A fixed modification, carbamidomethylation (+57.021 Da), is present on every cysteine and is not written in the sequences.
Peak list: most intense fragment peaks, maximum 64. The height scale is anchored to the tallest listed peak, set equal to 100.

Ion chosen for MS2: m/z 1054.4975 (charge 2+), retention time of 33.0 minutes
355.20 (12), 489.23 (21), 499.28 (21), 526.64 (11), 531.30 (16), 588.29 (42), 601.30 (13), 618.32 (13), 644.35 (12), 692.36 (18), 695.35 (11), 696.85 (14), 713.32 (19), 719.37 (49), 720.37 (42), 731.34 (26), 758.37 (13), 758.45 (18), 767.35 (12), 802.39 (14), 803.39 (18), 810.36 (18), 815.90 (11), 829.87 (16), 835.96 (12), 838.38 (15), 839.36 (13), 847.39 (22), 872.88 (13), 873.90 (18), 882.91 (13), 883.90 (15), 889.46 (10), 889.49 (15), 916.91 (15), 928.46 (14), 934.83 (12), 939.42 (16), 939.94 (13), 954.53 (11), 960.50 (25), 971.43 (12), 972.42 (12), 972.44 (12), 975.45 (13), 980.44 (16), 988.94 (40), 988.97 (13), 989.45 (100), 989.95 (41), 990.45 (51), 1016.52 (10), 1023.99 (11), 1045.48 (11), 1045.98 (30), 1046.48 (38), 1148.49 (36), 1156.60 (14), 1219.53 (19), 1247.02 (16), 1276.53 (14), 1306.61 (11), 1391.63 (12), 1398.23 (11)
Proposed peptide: KLNEDMACSVAGITSDANVL, 99%
Modifications: only the fixed ones | Chemical formula: C86H146N24O33S2 | Monoisotopic mass: 2106.9926 Da | Precursor error: -5.7 ppm | Share of listed intensity explained: 35% | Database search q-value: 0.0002 | From protein: Proteasome subunit alpha type-4 (PSMA4, P25789) | Position in protein: 67-86 | Measured neutral mass: 2106.980 Da | Residues the ladder does not order: K1-M6, C8-V10, D16-V19
Assignments:
y5 531.30
y6 +S 618.32
y7 +T 719.37
y9 +GI 889.49
y10 +A 960.50
y13 +CSV 1306.61
b6 731.34
b7 +A 802.39
b10 +CSV 1148.49
b11 +A 1219.53
b12 +G 1276.53
b19^2 989.45
y6-17 601.30
b6-18 713.32
prec-18^2 1045.98
prec-17^2 1046.48

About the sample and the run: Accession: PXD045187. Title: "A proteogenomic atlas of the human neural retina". Species sampled: Homo sapiens. The sample: material: neural retina; clinical group: healthy (no visual impairment). Digest: chymotrypsin. Mass spectrometer used: timsTOF Pro 2. Fragment masses are of low resolution, good to about 0.5 m/z.